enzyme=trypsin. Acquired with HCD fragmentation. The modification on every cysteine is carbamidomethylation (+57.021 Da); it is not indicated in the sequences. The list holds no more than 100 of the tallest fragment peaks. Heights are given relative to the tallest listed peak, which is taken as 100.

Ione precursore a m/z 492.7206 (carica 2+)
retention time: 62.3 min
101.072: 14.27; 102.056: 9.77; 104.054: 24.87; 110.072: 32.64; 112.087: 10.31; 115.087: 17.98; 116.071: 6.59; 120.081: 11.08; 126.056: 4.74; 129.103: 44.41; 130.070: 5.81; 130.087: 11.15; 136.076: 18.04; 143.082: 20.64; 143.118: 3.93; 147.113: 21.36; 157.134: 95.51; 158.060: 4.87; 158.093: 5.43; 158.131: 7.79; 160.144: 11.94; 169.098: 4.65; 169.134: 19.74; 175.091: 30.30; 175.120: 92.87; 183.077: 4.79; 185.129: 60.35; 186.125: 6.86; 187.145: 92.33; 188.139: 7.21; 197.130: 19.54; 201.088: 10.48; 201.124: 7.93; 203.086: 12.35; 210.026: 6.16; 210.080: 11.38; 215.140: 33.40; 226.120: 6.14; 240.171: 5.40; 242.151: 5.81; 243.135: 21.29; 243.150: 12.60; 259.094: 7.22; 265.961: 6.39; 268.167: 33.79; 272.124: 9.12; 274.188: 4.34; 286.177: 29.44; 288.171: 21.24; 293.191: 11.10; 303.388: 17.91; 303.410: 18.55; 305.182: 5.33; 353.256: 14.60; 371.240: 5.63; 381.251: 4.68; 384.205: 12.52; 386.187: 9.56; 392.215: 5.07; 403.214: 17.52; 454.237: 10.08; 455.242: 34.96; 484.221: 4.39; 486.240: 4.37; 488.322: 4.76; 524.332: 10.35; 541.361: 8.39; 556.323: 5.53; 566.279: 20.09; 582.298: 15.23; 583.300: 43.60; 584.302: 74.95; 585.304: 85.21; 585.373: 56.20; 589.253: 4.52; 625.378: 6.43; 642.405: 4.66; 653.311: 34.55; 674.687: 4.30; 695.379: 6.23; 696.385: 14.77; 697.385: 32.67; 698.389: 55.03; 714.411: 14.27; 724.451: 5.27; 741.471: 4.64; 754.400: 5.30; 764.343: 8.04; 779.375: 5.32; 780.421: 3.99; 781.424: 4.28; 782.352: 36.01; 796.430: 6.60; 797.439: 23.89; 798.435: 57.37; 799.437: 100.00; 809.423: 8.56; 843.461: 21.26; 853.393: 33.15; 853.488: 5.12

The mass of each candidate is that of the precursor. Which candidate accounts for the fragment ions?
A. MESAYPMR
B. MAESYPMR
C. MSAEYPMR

B. The matched b and y ions number 4 for A, 7 for B and 4 for C.

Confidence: firm
Assignments:
175.120 → y1
782.352 → y6
653.311 → y5
853.393 → y7
175.091 → a2
104.054 → imm. M
566.279 → y4
136.076 → imm. Y
403.214 → y3
203.086 → b2
112.087 → imm. R-17
102.056 → imm. E
386.187 → y3-17
764.343 → y6-18
158.093 → y1-17